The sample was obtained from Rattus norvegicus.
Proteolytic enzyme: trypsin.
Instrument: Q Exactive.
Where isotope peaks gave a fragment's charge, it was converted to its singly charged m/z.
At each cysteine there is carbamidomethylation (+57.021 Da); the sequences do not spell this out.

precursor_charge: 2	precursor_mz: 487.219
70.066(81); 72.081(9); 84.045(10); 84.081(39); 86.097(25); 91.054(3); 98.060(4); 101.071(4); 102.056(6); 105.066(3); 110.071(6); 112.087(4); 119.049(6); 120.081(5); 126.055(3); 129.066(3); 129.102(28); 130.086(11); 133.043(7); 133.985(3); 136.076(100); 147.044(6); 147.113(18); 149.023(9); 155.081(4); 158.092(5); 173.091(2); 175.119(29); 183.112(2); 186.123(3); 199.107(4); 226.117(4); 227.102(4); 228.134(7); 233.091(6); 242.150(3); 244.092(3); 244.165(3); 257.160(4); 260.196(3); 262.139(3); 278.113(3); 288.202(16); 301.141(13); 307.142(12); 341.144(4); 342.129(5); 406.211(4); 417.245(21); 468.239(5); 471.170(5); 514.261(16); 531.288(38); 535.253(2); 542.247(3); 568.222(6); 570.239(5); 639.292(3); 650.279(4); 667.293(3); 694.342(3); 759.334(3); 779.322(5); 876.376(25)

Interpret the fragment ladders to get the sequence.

Precursor m/z 487.219 at 2+ works out to 972.423 Da neutral mass.

y ions, from the C-terminus, starting at water plus a proton (19.018):
y1 147.113: +128.095 = K
y2 307.142: +160.029 = C(+57.02)
y3 406.211: +99.069 = V
y4 535.253: +129.042 = E
y5 650.279: +115.026 = D
y6 779.322: +129.043 = E
y7 876.376: +97.054 = P
Spacing between the final y ion and MH+: 97.05 = P

Here is the b series, read from the N-terminus and starting from a proton (1.007):
b? 568.222: +567.215 = a stretch of undetermined residues
b? 667.293: +99.071 = V
Between the last b ion and the whole peptide (MH+ - H2O): 288.13 = a gap, perhaps C(+57.02) + K

Result: PPEDEVCK, 972.422 Da (calculated).

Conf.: very strong
What each peak is: [(147.113, "y1"), (307.142, "y2"), (406.211, "y3"), (535.253, "y4"), (650.279, "y5"), (779.322, "y6"), (876.376, "y7"), (568.222, "b5"), (667.293, "b6"), (129.102, "y1-H2O"), (130.086, "y1-NH3"), (639.292, "a6"), (342.129, "int PED"), (471.170, "int PEDE"), (570.239, "int PEDEV"), (70.066, "imm(P)"), (72.081, "imm(V)"), (84.045, "imm(E-H2O)"), (84.081, "imm(K-NH3)"), (102.056, "imm(E)"), (133.043, "imm(C(cam))")]